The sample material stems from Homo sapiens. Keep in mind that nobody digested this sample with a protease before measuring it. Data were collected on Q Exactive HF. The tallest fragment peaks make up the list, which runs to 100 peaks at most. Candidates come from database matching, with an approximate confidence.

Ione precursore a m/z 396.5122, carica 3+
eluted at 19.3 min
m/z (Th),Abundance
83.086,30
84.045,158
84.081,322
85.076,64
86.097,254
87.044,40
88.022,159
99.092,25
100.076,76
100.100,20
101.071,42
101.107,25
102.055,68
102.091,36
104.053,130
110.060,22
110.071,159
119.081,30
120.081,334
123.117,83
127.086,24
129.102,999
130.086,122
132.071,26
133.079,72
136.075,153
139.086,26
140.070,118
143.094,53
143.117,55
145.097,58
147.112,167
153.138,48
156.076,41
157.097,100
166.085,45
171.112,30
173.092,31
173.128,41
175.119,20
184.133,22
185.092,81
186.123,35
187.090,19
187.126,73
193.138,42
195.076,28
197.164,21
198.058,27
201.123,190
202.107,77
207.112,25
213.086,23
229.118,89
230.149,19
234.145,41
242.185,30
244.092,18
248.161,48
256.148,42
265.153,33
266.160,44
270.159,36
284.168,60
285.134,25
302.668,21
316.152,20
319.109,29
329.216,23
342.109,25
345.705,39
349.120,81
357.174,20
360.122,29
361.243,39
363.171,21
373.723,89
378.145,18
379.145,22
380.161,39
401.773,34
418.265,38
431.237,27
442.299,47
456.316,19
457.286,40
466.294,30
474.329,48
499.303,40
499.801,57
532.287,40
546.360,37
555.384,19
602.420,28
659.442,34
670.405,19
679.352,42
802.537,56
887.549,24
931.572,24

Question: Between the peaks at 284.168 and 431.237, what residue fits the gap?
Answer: Difference 147.069, in line with phenylalanine (F) (residue mass 147.068).

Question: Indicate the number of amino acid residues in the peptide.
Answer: Its length is 9 residues.

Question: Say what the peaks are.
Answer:
84.05 immonium E-H2O
84.08 immonium K-NH3
101.11 immonium K
102.06 a(1)
104.05 immonium M
110.07 immonium H
120.08 immonium F
129.10 y(1)-H2O
130.09 y(1)-NH3
147.11 y(1)
213.09 b(2)-H2O
266.16 y(2)-H2O
284.17 y(2)
360.12 b(3)-H2O
431.24 y(3)
532.29 y(4)
679.35 y(5)

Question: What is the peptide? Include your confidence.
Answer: ETM(ox)MFTFHK
Confidence: very likely
Could also be: ETMM(ox)FTFHK (long shot)

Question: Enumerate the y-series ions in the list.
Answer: y1, y2, y3, y4 and y5.

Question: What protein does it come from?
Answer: Protein S100-A10 (S100A10, P60903), residues 10 to 18.

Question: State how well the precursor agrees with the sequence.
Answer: Error in ppm: -0.3 (calculated m/z 396.5123).